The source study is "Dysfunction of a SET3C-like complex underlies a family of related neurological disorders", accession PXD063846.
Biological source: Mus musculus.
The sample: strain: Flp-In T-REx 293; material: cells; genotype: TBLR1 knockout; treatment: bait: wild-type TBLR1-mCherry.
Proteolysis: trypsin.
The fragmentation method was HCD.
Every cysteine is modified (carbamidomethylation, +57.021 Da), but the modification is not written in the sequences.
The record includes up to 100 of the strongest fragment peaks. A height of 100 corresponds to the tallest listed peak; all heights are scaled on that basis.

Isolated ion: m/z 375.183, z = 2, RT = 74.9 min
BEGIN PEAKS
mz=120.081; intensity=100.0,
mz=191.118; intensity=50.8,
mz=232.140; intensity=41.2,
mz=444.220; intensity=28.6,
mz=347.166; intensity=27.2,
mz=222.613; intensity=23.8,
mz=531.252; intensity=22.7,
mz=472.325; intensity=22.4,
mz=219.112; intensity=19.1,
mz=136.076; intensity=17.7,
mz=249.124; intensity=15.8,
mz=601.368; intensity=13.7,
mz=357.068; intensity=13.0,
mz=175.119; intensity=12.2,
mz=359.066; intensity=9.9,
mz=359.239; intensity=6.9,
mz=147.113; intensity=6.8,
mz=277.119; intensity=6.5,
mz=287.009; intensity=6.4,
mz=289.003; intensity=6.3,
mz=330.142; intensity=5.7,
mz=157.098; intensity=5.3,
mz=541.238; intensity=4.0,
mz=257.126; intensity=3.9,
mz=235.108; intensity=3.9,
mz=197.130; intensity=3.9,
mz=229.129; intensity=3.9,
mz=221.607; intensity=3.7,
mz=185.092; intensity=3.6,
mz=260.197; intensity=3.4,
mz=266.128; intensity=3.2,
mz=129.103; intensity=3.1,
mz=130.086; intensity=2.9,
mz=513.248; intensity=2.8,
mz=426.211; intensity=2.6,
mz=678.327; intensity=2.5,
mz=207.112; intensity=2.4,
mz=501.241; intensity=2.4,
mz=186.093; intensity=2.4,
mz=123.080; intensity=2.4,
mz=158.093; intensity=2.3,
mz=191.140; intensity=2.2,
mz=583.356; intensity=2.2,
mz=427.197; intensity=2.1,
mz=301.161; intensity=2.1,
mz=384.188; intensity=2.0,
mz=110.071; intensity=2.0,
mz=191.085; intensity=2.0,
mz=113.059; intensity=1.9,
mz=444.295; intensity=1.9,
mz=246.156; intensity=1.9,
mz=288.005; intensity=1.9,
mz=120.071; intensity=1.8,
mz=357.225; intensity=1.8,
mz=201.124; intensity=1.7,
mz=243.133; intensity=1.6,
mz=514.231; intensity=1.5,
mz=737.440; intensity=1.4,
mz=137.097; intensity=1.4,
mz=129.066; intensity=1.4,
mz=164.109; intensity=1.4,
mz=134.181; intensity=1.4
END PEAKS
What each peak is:
175.119  y1
232.140  y2
347.166  y3
444.220  y4
222.613  y4++
531.252  y5
266.128  y5++
219.112  b2
158.093  y1-NH3
330.142  y3-NH3
426.211  y4-H2O
427.197  y4-NH3
514.231  y5-NH3
257.126  y5-H2O++
191.118  a2
157.098  int(SP-CO)
185.092  int(SP)
207.112  int(FS-CO)
235.108  int(FS)
120.081  immonium F
Top candidate: AFSPDGR (firm, 99%)
Mods: none
Molecular formula: C32H48N10O11
Explained intensity: 65%
Backbone bonds with an ion: 5 of 6
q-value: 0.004
Specificity: one end was not made by the enzyme
Order taken from the database: A1-F2